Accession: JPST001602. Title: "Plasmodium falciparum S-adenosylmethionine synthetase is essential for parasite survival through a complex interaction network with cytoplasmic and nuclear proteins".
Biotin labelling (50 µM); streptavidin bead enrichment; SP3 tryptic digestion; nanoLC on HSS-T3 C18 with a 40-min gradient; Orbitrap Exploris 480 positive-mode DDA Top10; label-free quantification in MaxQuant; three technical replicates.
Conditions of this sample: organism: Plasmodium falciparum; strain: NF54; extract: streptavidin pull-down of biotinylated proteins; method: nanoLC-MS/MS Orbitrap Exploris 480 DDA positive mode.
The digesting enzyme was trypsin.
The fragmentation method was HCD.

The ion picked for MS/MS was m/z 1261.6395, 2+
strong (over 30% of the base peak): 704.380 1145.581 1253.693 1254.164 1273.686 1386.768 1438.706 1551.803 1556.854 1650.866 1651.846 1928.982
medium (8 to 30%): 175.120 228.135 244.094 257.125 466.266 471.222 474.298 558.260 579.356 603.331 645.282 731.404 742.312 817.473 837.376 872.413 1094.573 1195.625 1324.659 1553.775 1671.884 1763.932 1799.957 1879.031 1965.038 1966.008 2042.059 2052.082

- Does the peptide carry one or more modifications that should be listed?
  No, none to report.

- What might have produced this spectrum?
  NLNESSNIVINETNYITEDVLK [very strong, 99%]

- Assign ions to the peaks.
  1551.803: y(13) | 1438.706: y(12) | 1650.866: y(14) | 704.380: y(6) | 872.413: b(8) | 228.135: b(2) | 244.094: internal-NE | 1324.659: y(11) | 742.312: b(7)-17 | 1195.625: y(10) | 471.222: b(4) | 558.260: b(5) | 645.282: b(6) | 1094.573: y(9) | 1965.038: y(17) | 1763.932: y(15) | 2052.082: y(18) | 603.331: y(5) | 474.298: y(4) | 817.473: y(7)